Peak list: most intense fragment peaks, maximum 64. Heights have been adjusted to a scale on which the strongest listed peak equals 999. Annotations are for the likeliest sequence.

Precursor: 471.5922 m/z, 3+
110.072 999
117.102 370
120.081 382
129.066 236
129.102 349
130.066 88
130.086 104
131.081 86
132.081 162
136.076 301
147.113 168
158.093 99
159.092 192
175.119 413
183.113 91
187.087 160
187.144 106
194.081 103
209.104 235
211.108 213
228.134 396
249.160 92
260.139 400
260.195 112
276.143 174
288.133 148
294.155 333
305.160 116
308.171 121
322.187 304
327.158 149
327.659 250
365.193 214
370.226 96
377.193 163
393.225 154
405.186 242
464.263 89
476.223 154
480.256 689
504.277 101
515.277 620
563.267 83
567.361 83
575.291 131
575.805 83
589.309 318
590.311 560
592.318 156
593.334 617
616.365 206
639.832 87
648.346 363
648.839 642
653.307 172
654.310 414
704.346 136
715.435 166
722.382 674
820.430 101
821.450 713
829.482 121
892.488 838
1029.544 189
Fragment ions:
mz,ion
110.072,imm. H
120.081,imm. F
158.093,y1-NH3
175.119,y1
209.104,int. HA
211.108,b2-NH3
228.134,b2
294.155,int. GVH
305.160,y2-NH3
308.171,int. VHA
322.187,y2
365.193,int. GVHA
393.225,y3
480.256,y4
515.277,y9(2+)
575.291,b6-NH3
592.318,b6
593.334,y5
648.346,y12-H2O(2+)
648.839,y12-NH3(2+)
722.382,y6
820.430,b8
821.450,y7
892.488,y8
1029.544,y9
Ranking: {"VQGVHAVEISAFR": "99%"}
Mods: none | Molecular formula: C63H101N19O18 | Monoisotopic mass: 1411.7572 Da | Precursor error: -1.7 ppm | Intensity explained: 58% | Bond coverage: 10 of 12 | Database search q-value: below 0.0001 | Source protein: Solute carrier family 35 member G1 (Slc35g1, Q8BY79) | Protein positions: 95-107 | Organism: Mus musculus | Stretches of unproven order: V1-Q2, G3-V4

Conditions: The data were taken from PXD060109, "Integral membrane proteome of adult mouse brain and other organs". This sample is of Mus musculus origin. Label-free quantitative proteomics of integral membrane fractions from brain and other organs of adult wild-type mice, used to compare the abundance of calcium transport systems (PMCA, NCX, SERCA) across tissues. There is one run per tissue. The sample: genotype: wild type; material: intestine; extract: integral membrane fraction (carbonate-extracted); time: adult. The digestion used trypsin.